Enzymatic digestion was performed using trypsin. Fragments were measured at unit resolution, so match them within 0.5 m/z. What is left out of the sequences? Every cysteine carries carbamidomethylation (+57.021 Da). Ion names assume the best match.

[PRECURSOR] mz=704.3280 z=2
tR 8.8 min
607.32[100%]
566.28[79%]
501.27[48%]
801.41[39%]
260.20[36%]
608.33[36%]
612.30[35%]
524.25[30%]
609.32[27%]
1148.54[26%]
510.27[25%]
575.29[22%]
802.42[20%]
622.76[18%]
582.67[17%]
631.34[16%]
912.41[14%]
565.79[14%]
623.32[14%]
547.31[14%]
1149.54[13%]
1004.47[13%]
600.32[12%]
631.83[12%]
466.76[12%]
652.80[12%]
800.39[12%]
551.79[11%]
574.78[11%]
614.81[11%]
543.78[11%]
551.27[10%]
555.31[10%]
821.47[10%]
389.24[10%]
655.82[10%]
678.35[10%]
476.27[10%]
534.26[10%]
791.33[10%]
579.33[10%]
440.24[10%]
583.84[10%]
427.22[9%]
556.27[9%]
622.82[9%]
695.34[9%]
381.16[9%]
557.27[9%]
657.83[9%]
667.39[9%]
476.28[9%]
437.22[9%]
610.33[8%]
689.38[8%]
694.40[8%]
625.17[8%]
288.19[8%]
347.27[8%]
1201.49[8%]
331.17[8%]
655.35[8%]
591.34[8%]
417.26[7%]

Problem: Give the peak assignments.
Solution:
607.32  b6
801.41  y7
260.20  y2
608.33  b6 13C
1148.54  b11
802.42  y7 13C
912.41  y8-H2O
1149.54  b11 13C
800.39  b8-H2O
389.24  y3
476.27  y4
695.34  precursor-H2O++
381.16  b4

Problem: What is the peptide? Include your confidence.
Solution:
1) HVSGPEPNNSEIQ: firm, 99%

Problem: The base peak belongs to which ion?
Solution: At m/z 607.32 the ion is b6, which denotes the first 6 residues (HVSGPE), charge 1+.

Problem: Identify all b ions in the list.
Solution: b4, b6 and b11.

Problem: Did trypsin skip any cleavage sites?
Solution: Zero.